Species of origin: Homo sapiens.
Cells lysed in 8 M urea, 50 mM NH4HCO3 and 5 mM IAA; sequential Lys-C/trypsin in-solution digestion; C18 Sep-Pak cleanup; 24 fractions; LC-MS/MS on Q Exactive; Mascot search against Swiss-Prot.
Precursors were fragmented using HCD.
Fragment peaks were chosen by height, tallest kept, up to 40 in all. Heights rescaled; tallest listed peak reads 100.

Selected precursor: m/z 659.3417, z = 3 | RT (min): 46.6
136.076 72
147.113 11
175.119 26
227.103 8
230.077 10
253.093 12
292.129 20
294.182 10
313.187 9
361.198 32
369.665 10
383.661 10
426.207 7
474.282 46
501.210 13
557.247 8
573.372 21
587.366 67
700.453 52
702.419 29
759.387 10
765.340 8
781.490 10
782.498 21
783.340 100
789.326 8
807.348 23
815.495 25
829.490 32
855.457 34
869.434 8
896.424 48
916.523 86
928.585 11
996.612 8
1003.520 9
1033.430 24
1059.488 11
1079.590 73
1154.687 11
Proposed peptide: TFHDPNAIYSELILWR selected as M+1
Assignment confidence: highly likely, 90%
Explained intensity: 66% | Source protein: DmX-like protein 2 (DMXL2, Q8TDJ6) | Residues: 714-729 | Precursor neutral mass: 1975.003 Da (M+1 peak)
Peak annotations:
175.12: y1
361.20: y2
474.28: y3
587.37: y4
700.45: y5
829.49: y6
916.52: y7
1079.59: y8
501.21: b4
783.34: b7
896.42: b8
1059.49: b9
383.66: b7-17(2+)
253.09: internal-HD
136.08: imm Y